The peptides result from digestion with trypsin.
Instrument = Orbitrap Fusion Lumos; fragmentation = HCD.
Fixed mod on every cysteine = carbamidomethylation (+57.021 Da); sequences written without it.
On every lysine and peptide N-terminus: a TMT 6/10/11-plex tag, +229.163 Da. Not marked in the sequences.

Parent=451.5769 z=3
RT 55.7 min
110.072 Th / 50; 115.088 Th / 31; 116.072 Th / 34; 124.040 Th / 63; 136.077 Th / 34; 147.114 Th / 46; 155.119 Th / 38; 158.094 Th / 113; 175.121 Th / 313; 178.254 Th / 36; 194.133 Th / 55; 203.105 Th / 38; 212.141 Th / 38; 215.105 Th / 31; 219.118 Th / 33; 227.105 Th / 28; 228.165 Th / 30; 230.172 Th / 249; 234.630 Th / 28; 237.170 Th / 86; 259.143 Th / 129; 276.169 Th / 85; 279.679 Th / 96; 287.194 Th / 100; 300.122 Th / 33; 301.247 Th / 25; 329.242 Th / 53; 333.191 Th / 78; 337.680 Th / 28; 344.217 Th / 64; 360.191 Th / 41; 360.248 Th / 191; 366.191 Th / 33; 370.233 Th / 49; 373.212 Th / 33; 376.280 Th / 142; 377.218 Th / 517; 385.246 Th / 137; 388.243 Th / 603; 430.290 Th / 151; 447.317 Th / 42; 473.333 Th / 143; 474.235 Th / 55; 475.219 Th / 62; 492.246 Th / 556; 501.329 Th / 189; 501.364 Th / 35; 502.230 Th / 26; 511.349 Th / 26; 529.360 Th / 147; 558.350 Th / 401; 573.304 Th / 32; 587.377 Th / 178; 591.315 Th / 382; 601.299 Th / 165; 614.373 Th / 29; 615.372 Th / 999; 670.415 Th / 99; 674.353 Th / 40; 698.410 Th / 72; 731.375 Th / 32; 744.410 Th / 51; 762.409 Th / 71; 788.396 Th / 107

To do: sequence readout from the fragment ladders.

Neutral mass 1351.709 Da (precursor m/z 451.5769, 3+).

Reading from the C-terminal end, the y series starts at water plus a proton (19.018):
y1 175.121: +156.103 = R
y2 276.169: +101.048 = T
y3 377.218: +101.049 = T
y4 492.246: +115.028 = D
y5 591.315: +99.069 = V
Subtract the last y ion from the whole peptide (MH+): 761.40 = an unresolved gap

Beginning at a proton (1.007), read the b ions from the N-terminus:
b1 287.194: +286.187 = G with the terminal +229.16
b2 388.243: +101.049 = T
b3 501.329: +113.086 = L/I
b4 558.350: +57.021 = G
b5 615.372: +57.022 = G
b6 762.409: +147.037 = M(+15.99)

The matched sequence, GTIGGM(+15.99)VDTTR, has a theoretical mass of 1351.697 Da. The masses do not tell L from I, so that choice is not read from the ladders.

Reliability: 0.99
Fragment matches:
y1-17	158.094
y1	175.121
TT internal	203.105
VD internal	215.105
cleaved tag	230.172
y2-17	259.143
y2	276.169
b1	287.194
y3-17	360.191
a2	360.248
b2-18	370.233
y3	377.218
b2	388.243
a3	473.333
y4-18	474.235
y4-17	475.219
y4	492.246
b3	501.329
b4	558.350
y5-18	573.304
a5	587.377
y5	591.315
b5	615.372
y6-64	674.353
b6-64	698.410
y7-64	731.375
b6	762.409
y8-64	788.396